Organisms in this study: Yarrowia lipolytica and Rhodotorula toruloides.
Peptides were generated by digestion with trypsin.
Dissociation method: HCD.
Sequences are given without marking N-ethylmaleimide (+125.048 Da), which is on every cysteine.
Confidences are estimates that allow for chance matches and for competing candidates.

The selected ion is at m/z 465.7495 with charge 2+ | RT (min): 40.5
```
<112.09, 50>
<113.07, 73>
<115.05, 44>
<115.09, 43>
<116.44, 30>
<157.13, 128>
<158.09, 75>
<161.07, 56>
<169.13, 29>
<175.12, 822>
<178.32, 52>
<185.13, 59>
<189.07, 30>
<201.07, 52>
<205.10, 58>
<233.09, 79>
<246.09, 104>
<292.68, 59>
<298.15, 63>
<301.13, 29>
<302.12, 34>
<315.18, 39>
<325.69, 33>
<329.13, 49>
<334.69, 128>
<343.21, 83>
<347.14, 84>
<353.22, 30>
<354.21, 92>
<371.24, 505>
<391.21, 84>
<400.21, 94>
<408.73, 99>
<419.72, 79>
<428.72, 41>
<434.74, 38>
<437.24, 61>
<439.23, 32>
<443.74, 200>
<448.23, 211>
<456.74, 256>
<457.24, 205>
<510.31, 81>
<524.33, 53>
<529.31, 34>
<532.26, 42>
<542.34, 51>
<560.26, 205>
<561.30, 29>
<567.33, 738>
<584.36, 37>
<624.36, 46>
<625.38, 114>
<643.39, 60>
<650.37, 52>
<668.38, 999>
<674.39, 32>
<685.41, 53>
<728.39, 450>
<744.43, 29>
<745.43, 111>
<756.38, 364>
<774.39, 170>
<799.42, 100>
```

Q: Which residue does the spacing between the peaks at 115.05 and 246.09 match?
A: A gap of 131.04 fits methionine (M), residue mass 131.04.

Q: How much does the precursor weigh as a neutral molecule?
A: A neutral mass of 929.484 Da follows from (m/z − 1.00728) × 2.

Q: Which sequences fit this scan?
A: GGMTGRPVR (0.99)

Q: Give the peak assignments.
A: 175.12 y1, 371.24 y3, 584.36 y5, 292.68 y5(2+), 685.41 y6, 343.21 y6(2+), 408.73 y7(2+), 437.24 y8(2+), 115.05 b2, 246.09 b3, 347.14 b4, 560.26 b6, 756.38 b8, 158.09 y1-NH3, 354.21 y3-NH3, 510.31 y4-NH3, 567.33 y5-NH3, 668.38 y6-NH3, 334.69 y6-NH3(2+), 799.42 y7-NH3, 400.21 y7-NH3(2+), 428.72 y8-NH3(2+), 329.13 b4-H2O, 532.26 a6, 728.39 a8, 456.74 prec-H2O(2+), 457.24 prec-NH3(2+), 161.07 internal GM-CO, 189.07 internal GM, 205.10 internal MT-CO, 233.09 internal MT, 315.18 internal TGR, 112.09 R-NH3 immonium

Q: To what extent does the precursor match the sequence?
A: Computed m/z 465.7505, giving -2.2 ppm error.

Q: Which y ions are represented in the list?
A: y1, y3, y5, y6, y7 and y8.

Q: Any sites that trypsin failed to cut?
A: The peptide contains none.

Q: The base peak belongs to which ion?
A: Ion: y6-NH3. m/z: 668.38. Corresponds to the last 6 residues (TGRPVR), charge 1+ after loss of ammonia.